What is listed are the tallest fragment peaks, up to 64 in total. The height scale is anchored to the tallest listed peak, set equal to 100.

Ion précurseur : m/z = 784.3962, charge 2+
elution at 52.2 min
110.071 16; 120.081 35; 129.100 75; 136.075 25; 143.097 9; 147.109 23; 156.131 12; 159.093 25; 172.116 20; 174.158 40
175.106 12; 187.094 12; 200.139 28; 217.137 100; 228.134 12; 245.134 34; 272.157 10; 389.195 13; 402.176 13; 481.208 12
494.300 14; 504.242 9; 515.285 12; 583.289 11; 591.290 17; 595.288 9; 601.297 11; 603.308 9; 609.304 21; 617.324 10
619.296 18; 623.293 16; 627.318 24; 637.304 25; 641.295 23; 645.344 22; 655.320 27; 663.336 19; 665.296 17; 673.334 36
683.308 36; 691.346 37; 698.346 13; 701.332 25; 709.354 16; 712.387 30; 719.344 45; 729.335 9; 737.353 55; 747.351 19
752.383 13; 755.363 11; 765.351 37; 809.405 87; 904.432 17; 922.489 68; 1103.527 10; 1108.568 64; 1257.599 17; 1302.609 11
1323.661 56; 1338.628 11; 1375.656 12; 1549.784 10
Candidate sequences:
1) MISQWLGEETFVK, 0.99
Formula: C72H110N16O21S
Calculated mass: 1566.7752 Da
Explained intensity: 32%
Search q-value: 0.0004
What each peak is:
  120.081 Imm-F
  159.093 Imm-W
  217.137 a2
  245.134 b2
  402.176 int(SQW)
  494.300 y4
  752.383 y6
  809.405 y7
  922.489 y8
  1108.568 y9
  1323.661 y11

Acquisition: Digestion enzyme: trypsin.